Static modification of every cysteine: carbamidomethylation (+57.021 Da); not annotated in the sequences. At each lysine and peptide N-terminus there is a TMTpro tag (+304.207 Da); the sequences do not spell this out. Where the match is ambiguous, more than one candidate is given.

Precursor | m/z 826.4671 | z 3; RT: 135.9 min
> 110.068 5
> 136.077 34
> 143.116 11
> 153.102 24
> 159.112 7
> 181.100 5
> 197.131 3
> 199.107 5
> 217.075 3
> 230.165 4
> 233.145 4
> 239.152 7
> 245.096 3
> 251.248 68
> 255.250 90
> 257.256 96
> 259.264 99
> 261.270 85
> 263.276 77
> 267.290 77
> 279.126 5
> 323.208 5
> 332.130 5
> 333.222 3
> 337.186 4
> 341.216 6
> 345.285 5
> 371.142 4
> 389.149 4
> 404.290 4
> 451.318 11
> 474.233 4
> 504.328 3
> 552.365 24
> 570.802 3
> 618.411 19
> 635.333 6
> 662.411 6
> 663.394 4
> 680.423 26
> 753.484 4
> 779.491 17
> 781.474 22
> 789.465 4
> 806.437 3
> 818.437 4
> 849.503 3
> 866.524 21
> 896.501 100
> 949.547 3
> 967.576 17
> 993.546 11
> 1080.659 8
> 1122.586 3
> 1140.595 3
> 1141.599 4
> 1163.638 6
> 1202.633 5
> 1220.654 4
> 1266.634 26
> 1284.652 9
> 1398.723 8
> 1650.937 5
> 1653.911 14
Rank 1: VTLYDPM(+15.99)SGILTSVQTK - 99%
Modifications: oxidation on M7
Elemental formula: C98[13C]14H187N21[15N]4O34S
Calculated mass: 2476.3744 Da
Intensity explained: 32%
Backbone bonds with an ion: 13 of 16
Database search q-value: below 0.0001
Residues whose order the peaks leave open: V1-L3, S8-G9
What each peak is:
136.077,Y immonium
389.149,int. PM(+15.99)SG
451.318,y1
552.365,y2
618.411,b3
662.411,y3-H2O
663.394,y3-NH3
680.423,y3
753.484,a4
779.491,y4
781.474,b4
849.503,y5-NH3
866.524,y5
896.501,b5
967.576,y6
993.546,b6
1080.659,y7
1122.586,b7-H2O
1140.595,b7
1141.599,b7 isotope
1266.634,b9-H2O
1284.652,b9

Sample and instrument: Organism(s): Cricetulus griseus. Sample conditions: run type: fraction series; strain: CHO-K1 GS; material: cells; extract: tryptic peptides, high pH reversed-phase fraction; fraction: fraction 4. Peptides were generated by digestion with trypsin. Which instrument? timsTOF Pro.